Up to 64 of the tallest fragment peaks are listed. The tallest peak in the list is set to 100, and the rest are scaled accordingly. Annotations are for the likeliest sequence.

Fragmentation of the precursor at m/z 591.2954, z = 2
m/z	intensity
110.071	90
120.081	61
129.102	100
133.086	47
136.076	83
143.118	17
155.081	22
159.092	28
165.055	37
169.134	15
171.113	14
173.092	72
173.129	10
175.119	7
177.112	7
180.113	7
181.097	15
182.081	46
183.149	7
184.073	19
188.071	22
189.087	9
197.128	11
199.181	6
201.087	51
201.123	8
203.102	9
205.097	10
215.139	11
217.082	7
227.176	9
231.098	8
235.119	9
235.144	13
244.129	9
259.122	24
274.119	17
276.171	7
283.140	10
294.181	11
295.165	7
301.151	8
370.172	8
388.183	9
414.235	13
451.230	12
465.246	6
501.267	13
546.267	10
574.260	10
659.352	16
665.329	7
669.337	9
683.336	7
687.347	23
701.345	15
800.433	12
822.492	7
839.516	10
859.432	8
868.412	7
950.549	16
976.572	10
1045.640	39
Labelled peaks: 182.081 is y1 +Y | 295.165 is y2 +L | 868.412 is y7 | 201.087 is b2 +AE | 701.345 is b7 | 683.336 is b7-H2O | 173.092 is a2 | 301.151 is internal GDK | 388.183 is internal GDKS | 414.235 is internal IGDK | 136.076 is Imm-Y | 159.092 is Imm-W
Leading candidate: AEIGDKSWLY
Confidence: 0.99
Modifications: none
Chemical formula: C55H80N12O17
Calculated mass: 1180.5764 Da
Mass error: -0.2 ppm
Explained intensity: 28%
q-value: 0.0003
From protein: Platelet-activating factor acetylhydrolase (PLA2G7, Q13093)
Protein positions: 196-205

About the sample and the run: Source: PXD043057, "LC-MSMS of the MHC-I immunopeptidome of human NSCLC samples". The specimen is from Homo sapiens. The sample: material: lung tumor tissue; clinical group: non-small cell lung carcinoma; extract: MHC class I immunoprecipitation (W6/32), eluted peptides. The workflow contained no protease digestion step. Instrument of acquisition: orbitrap.